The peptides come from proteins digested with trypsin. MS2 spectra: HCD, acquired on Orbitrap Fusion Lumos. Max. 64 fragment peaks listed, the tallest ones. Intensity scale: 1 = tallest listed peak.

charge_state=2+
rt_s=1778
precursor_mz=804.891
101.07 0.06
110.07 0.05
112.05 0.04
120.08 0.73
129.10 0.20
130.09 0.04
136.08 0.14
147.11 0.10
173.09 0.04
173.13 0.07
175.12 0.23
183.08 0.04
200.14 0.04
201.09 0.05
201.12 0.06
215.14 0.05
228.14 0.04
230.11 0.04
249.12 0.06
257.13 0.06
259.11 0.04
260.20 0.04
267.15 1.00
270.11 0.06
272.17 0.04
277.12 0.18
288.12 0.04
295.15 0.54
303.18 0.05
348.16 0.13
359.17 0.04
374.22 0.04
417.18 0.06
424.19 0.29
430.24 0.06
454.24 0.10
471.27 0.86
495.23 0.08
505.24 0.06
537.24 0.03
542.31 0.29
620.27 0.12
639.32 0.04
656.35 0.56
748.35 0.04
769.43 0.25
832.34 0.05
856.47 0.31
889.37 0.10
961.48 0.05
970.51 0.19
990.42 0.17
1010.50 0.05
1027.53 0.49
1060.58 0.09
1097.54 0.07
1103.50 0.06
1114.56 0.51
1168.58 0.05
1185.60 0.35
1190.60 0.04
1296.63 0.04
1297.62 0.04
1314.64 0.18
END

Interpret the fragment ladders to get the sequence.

For the precursor at m/z 804.891 in charge state 2+, the neutral mass is 1607.767 Da.

Start at 19.018 (water plus a proton) and follow the y series from the C-terminus:
y1 175.12: +156.10 = R
y2 303.18: +128.06 = Q
y3 374.22: +71.04 = A
y4 471.27: +97.05 = P
y5 542.31: +71.04 = A
y6 656.35: +114.04 = N
y7 769.43: +113.08 = L/I
y8 856.47: +87.04 = S
y9 970.51: +114.04 = N
y10 1027.53: +57.02 = G
y11 1114.56: +87.03 = S
y12 1185.60: +71.04 = A
y13 1314.64: +129.04 = E
From the final y ion to the whole peptide (MH+): 294.13 = possibly F + F

Starting from a proton (1.007), the b series reads from the N-terminus:
b2 295.15: +294.14 = possibly F + F
b3 424.19: +129.04 = E
b4 495.23: +71.04 = A

So far the sequence reads {294.14}EASGNSLNAPAQR, with masses in place of the unread parts. L stands for leucine or isoleucine, which have the same mass.

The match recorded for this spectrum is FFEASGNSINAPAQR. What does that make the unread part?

294.14 = FF (calculated 294.137)
The whole peptide comes to 1607.769 Da, against 1607.767 measured.

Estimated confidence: 0.99
Peak labels: 101.07 is Imm-Q | 120.08 is Imm-F | 173.09 is internal EA-CO | 173.13 is internal SI-CO | 175.12 is y1 | 183.08 is internal EA-H2O | 200.14 is internal IN-CO | 201.09 is internal EA | 201.12 is internal SI | 228.14 is internal IN | 249.12 is internal FE-CO | 259.11 is internal SGN | 267.15 is a2 | 270.11 is internal EAS-H2O | 277.12 is internal FE | 288.12 is internal EAS | 295.15 is b2 | 303.18 is y2 | 348.16 is internal FEA | 374.22 is y3 | 424.19 is b3 | 454.24 is y4-NH3 | 471.27 is y4 | 495.23 is b4 | 542.31 is y5 | 639.32 is y6-NH3 | 656.35 is y6 | 769.43 is y7 | 856.47 is y8 | 970.51 is y9 | 1010.50 is y10-NH3 | 1027.53 is y10 | 1097.54 is y11-NH3 | 1114.56 is y11 | 1168.58 is y12-NH3 | 1185.60 is y12 | 1296.63 is y13-H2O | 1297.62 is y13-NH3 | 1314.64 is y13